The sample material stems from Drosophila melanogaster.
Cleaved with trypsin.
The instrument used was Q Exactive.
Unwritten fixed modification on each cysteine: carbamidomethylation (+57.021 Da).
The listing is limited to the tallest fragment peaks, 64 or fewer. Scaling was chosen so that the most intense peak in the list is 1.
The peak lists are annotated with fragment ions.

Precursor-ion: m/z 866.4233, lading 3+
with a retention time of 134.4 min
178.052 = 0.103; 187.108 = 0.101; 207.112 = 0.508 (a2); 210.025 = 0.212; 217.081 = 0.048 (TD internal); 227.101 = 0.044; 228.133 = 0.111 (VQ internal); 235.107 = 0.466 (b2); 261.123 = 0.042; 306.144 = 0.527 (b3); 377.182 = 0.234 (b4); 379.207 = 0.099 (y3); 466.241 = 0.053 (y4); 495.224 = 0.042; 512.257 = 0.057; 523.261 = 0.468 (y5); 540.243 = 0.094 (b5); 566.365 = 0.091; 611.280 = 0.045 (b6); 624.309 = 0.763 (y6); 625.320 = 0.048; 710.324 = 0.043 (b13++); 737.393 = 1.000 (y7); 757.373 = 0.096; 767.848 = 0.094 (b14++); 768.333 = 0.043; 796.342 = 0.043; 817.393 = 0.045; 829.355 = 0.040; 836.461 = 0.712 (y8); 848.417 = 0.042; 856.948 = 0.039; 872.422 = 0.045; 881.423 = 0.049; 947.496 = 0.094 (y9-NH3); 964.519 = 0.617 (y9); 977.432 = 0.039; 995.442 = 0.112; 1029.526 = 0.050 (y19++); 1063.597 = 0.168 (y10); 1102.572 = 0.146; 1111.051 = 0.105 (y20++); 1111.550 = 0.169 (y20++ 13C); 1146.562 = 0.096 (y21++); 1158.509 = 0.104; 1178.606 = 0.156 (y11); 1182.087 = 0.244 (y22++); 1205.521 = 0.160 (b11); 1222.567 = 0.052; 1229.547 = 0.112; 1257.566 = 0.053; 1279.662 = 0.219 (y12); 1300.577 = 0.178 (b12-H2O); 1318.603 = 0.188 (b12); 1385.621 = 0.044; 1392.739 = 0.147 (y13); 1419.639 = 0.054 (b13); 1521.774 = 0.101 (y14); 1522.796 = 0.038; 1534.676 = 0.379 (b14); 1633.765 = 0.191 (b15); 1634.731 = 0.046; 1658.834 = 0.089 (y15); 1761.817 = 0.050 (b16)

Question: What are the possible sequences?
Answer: AYAAYAQAEHELTDVQVLTGSGFR
Confidence in the match: 0.99

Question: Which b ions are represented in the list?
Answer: b2, b3, b4, b5, b6, b11, b12, b13, b14, b15 and b16.

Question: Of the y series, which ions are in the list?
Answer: y3, y4, y5, y6, y7, y8, y9, y10, y11, y12, y13, y14, y15, y19, y20, y21 and y22.

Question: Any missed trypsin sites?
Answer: Count: 0.